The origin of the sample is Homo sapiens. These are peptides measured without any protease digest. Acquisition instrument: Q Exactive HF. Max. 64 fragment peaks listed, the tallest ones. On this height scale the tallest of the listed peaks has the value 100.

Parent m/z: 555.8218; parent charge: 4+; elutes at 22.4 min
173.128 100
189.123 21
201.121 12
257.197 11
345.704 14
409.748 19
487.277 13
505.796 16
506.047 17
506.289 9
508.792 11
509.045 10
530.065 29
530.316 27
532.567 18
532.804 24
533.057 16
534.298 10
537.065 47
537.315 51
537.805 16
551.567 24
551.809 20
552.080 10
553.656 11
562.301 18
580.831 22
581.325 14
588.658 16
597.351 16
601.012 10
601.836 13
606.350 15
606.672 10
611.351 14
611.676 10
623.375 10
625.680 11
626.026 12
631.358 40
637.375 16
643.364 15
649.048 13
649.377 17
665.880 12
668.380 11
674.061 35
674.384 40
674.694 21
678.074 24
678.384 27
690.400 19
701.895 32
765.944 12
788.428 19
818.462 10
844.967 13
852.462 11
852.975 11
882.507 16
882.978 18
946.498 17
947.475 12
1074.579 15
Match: SLKKAFSRQNIEKKMNKLG
Match probability: 99%
Alternative assignments: none close
Formula: C97H170N30O27S; Mass error: +0.4 ppm; Share of listed intensity explained: 38%; Organism: Homo sapiens; Order not shown by the fragments: S1-L2, A5-N10, N16-K17, L18-G19
Assignments: 189.123 y2, 562.301 y5, 690.400 y6, 345.704 y6++, 409.748 y7++, 588.658 y15+++, 631.358 y16+++, 674.061 y17+++, 505.796 y17++++, 201.121 b2, 580.831 b10++, 637.375 b11++, 701.895 b12++, 765.944 b13++, 553.656 b14+++, 597.351 b15+++, 173.128 a2, 551.567 precursor-NH3++++, 506.047 y17++++ 13C